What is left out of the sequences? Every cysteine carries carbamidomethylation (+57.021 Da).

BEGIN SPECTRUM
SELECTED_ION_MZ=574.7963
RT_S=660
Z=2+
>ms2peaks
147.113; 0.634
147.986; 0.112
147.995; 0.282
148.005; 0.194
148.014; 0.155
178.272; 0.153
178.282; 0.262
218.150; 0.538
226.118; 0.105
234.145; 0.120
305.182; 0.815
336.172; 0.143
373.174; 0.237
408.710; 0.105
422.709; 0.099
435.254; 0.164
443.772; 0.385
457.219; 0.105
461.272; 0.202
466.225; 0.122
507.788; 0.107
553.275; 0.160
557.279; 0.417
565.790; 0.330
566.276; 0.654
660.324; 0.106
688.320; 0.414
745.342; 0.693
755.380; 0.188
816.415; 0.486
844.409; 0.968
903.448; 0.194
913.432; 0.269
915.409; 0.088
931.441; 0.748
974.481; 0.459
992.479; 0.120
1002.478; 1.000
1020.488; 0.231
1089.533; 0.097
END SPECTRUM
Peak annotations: y1 (147.113), y2 (218.150), y3 (305.182), b7(2+) (373.174), b8(2+) (422.709), b9-H2O(2+) (457.219), y5 (461.272), b9(2+) (466.225), b5 (557.279), prec-H2O(2+) (565.790), a6 (660.324), b6 (688.320), b7 (745.342), a8 (816.415), b8 (844.409), a9 (903.448), b9-H2O (913.432), b9 (931.441), y10-H2O (974.481), y10 (992.479), b10 (1002.478)
Ranking:
- RSANQMGVSAK: 0.99
Mods: none | Precursor mass error: +1.1 ppm | Explained intensity: 71% | Measured neutral mass: 1147.578 Da

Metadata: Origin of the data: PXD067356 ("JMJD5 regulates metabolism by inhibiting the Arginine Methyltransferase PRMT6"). Species listed for the study: Homo sapiens and Mus musculus. Sample details: genotype: JMJD5 catalytically dead mutant. The digesting enzyme was trypsin. MS instrument: Orbitrap Fusion Lumos | fragmentation: HCD.